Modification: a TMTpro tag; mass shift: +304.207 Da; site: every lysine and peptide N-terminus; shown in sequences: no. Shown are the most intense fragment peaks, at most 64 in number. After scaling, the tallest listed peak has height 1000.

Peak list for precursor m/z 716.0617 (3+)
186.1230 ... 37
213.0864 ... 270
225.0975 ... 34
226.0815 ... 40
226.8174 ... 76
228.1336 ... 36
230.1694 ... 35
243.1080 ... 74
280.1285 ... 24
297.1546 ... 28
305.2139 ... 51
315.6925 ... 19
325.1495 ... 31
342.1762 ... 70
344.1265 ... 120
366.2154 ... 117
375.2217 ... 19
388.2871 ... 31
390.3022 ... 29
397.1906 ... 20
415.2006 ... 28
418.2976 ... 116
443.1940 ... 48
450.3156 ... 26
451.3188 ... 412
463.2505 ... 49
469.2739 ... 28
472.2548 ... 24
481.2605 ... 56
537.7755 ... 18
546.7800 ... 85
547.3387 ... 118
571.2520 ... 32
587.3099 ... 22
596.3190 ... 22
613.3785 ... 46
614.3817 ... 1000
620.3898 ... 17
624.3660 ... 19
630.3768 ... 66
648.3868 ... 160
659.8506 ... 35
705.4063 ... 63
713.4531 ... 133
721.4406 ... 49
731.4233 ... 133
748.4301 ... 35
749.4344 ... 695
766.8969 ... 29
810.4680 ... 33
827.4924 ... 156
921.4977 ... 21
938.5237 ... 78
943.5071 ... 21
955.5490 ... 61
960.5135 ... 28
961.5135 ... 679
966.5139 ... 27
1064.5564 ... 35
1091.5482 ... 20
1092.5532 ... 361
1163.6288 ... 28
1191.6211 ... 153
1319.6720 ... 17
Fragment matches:
m/z 451.3188: y1
m/z 614.3817: y2
m/z 713.4531: y3
m/z 827.4924: y4
m/z 955.5490: y5
m/z 418.2976: b1
m/z 547.3387: b2
m/z 648.3868: b3
m/z 749.4344: b4
m/z 961.5135: b6
m/z 1092.5532: b7
m/z 1191.6211: b8
m/z 1319.6720: b9
m/z 810.4680: y4-NH3
m/z 938.5237: y5-NH3
m/z 630.3768: b3-H2O
m/z 731.4233: b4-H2O
m/z 943.5071: b6-H2O
m/z 390.3022: a1
m/z 620.3898: a3
m/z 721.4406: a4
m/z 1064.5564: a7
m/z 1163.6288: a8
m/z 213.0864: int. PD
m/z 228.1336: int. VQ
m/z 243.1080: int. QN
m/z 342.1762: int. VQN
m/z 344.1265: int. PDM
m/z 443.1940: int. PDMV
m/z 571.2520: int. PDMVQ
m/z 305.2139: tag ion
Peptide matches:
1) IETTPDMVQNVYK	confident, 99%
Modified residues: only the fixed ones
Elemental formula: C83[13C]14H158N18[15N]4O29S
Calculated monoisotopic mass: 2145.1637 Da
Precursor mass error: -0.2 ppm
Intensity explained: 81%
Bond coverage: 11 of 12
Protein's organism: Bdellovibrio bacteriovorus

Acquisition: The sample comes from Bdellovibrio bacteriovorus HD100. The sample: strain: HD100 and K-12 MG1655; material: cell pellet; genotype: wild type; medium: Ca/HEPES buffer. Protease used: trypsin. The spectra were recorded on Orbitrap Fusion Lumos.